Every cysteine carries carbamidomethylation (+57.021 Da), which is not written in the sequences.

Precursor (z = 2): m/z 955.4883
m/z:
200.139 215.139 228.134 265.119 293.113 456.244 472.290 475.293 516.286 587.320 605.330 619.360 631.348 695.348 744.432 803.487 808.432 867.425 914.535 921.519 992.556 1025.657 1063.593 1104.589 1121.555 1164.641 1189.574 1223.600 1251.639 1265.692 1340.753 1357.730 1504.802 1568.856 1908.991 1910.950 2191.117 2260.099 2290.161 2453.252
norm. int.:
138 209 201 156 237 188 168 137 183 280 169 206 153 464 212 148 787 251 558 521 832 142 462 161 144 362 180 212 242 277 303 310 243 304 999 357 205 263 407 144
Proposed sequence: EYIFSENIGILGDIAAGK
Conf.: moderate, 75%
Lower-ranked matches: nothing close
Annotation: a2 at 265.119, b2 at 293.113, y7 at 631.348, y8 at 744.432, y10 at 914.535, y14 at 1357.730, y15 at 1504.802

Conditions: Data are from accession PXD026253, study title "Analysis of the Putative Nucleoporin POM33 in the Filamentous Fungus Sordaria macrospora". The sample was taken from Sordaria macrospora. Cleavage enzyme: trypsin. Mass spectrometer: Q Exactive HF. These are deconvoluted peaks, so an ion of higher charge, the precursor included, can appear at its 1+ m/z.